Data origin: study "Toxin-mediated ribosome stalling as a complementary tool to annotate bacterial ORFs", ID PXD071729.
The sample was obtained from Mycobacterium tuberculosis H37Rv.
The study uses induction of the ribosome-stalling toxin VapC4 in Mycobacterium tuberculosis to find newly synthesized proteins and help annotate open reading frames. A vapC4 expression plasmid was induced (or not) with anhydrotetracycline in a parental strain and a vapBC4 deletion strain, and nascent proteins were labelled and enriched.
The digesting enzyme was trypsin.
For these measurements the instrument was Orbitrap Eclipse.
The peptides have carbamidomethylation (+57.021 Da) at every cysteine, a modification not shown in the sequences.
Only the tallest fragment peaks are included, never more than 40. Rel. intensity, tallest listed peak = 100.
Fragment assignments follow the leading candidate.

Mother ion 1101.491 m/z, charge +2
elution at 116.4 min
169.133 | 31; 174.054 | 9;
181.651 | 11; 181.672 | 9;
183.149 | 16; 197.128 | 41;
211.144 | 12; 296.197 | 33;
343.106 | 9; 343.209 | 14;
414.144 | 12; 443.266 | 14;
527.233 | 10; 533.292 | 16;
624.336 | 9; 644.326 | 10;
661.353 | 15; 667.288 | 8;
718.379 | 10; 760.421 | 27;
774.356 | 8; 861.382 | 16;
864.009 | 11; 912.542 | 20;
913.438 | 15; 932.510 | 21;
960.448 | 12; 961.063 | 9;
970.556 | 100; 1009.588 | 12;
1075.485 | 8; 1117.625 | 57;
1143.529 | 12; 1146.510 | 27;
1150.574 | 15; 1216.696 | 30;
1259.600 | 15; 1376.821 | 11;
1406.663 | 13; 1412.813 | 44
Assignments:
774.36: y7
861.38: y8
960.45: y9
1075.49: y10
1146.51: y11
1259.60: y12
1406.66: y13
Top candidate: EADDFFAFIADVSGANNNER
ID confidence: 90%
Chemical formula: C95H136N26O35 | Calculated monoisotopic mass: 2200.9661 Da | Protein match: Trehalase (Rv2402, P71741) | Residues: 356-375 | Protein's organism: Mycobacterium tuberculosis | Order taken from the database: E1-A7, G14-R20